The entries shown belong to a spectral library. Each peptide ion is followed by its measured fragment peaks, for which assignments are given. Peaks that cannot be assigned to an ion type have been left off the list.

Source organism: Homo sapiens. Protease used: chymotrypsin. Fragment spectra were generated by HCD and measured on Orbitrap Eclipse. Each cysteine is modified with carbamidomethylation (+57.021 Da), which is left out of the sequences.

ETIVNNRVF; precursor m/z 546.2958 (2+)
* Masse 120.080 Int. 19 "imm. F"
* Masse 166.085 Int. 12 "y1"
* Masse 185.164 Int. 12 "internal-IV-CO"
* Masse 187.143 Int. 8 "internal-TI-CO"
* Masse 203.102 Int. 9 "a2"
* Masse 213.086 Int. 34 "b2-H2O"
* Masse 213.159 Int. 5 "internal-IV"
* Masse 215.138 Int. 5 "internal-TI"
* Masse 231.097 Int. 22 "b2"
* Masse 326.170 Int. 19 "b3-H2O"
* Masse 344.182 Int. 5 "b3"
* Masse 385.193 Int. 8 "internal-NNR"
* Masse 484.261 Int. 12 "internal-VNNR"
* Masse 535.299 Int. 20 "y4"
* Masse 632.316 Int. 10 "y5-NH3"
* Masse 649.341 Int. 100 "y5"
* Masse 731.386 Int. 7 "y6-NH3"
* Masse 748.410 Int. 94 "y6"
* Masse 809.425 Int. 7 "b7-H2O"
* Masse 827.441 Int. 5 "b7"
* Masse 861.493 Int. 38 "y7"
* Masse 962.538 Int. 6 "y8"
P(correct): 99%

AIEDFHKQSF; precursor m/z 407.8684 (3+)
* Masse 120.081 Int. 85 "imm. F"
* Masse 157.134 Int. 100 "a2"
* Masse 166.086 Int. 37 "y1"
* Masse 185.128 Int. 9 "b2"
* Masse 235.108 Int. 11 "y2-H2O"
* Masse 253.119 Int. 21 "y2"
* Masse 323.669 Int. 13 "y5^2"
* Masse 394.220 Int. 6 "internal-HKQ"
* Masse 400.162 Int. 9 "internal-DFH"
* Masse 413.229 Int. 9 "internal-FHK"
* Masse 509.271 Int. 21 "y4"
* Masse 510.235 Int. 13 "y8-H2O^2"
* Masse 519.243 Int. 6 "y8^2"
* Masse 529.205 Int. 7 "internal-EDFH"
* Masse 541.288 Int. 7 "internal-FHKQ"
* Masse 628.317 Int. 6 "y5-H2O"
* Masse 646.331 Int. 19 "y5"
* Masse 793.395 Int. 6 "y6"
P(correct): 99%

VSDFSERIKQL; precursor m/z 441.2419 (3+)
* Masse 120.081 Int. 100 "imm. F"
* Masse 132.102 Int. 9 "y1"
* Masse 159.113 Int. 28 "a2"
* Masse 187.108 Int. 13 "b2"
* Masse 242.150 Int. 50 "y2-H2O"
* Masse 243.134 Int. 36 "y2-NH3"
* Masse 260.160 Int. 13 "y2"
* Masse 350.135 Int. 11 "internal-SDF"
* Masse 388.256 Int. 7 "y3"
* Masse 502.278 Int. 13 "y8-NH3^2"
* Masse 510.796 Int. 18 "y8^2"
* Masse 520.253 Int. 11 "internal-FSER"
* Masse 527.330 Int. 8 "internal-ERIK"
* Masse 568.312 Int. 12 "y9^2"
* Masse 603.314 Int. 12 "y10-NH3^2"
* Masse 611.827 Int. 17 "y10^2"
* Masse 657.442 Int. 14 "y5"
* Masse 786.483 Int. 20 "y6"
* Masse 856.491 Int. 18 "y7-NH3"
* Masse 873.515 Int. 94 "y7"
* Masse 1003.557 Int. 7 "y8-NH3"
* Masse 1020.582 Int. 40 "y8"
P(correct): 99%